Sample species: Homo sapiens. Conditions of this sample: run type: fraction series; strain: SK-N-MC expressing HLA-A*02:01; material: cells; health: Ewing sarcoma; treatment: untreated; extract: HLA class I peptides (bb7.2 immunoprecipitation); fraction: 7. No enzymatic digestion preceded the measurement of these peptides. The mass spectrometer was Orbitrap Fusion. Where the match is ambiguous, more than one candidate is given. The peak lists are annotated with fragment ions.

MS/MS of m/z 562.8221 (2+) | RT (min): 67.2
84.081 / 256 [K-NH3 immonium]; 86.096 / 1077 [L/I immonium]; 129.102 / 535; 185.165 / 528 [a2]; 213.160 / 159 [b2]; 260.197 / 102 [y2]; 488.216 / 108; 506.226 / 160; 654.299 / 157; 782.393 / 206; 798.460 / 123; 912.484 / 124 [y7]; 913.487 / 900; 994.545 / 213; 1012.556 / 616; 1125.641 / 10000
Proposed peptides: {"IVDDKFFKL": 0.70, "something unlisted": 0.30}